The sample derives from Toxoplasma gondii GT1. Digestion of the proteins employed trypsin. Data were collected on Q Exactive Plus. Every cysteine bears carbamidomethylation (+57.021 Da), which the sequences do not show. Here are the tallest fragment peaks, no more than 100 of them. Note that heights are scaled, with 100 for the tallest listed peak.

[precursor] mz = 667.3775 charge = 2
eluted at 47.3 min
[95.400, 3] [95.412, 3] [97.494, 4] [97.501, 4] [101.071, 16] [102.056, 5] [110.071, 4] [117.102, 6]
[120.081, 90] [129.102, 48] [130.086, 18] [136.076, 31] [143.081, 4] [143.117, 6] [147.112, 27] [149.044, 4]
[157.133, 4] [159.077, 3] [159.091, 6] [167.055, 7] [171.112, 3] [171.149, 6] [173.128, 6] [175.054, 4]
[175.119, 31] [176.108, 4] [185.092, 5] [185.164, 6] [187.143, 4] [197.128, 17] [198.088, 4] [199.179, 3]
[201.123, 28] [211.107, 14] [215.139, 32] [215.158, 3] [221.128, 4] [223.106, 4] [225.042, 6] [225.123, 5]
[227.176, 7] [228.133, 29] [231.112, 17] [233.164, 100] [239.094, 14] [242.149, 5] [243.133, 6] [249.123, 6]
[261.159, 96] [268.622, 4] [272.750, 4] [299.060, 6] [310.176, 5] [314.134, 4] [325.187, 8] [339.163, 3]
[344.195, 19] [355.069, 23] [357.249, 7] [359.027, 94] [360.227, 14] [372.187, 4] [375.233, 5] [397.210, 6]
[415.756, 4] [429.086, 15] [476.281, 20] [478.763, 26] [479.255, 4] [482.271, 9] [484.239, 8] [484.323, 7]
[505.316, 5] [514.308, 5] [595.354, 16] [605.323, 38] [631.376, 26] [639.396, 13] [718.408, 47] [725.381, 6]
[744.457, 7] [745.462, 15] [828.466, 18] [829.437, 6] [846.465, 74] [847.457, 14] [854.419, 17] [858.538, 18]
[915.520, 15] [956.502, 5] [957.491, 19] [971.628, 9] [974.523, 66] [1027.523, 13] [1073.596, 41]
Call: FLVQQLETSLR
Confidence: 99%
Elemental formula: C60H100N16O18
Error: +0.2 ppm
Matched intensity: 52%
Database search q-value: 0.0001
Protein match: Peptidase M16 inactive domain-containing protein (TGGT1_214490, S7W5N7)
Taxon: Toxoplasma gondii
Precursor neutral mass: 1332.740 Da
Order taken from the database: F1-L2, S9-L10
Ions assigned:
101.071  immonium Q
102.056  immonium E
120.081  immonium F
173.128  int. SL-CO
175.119  y1
201.123  int. SL
215.139  int. LE-CO
225.123  int. LE-H2O
228.133  int. VQ
233.164  a2
242.149  int. QL
243.133  int. LE
261.159  b2
360.227  b3
375.233  y3
476.281  y4
478.763  y8-H2O++
479.255  y8-NH3++
605.323  y5
718.408  y6
829.437  y7-NH3
846.465  y7
957.491  y8-NH3
974.523  y8
1073.596  y9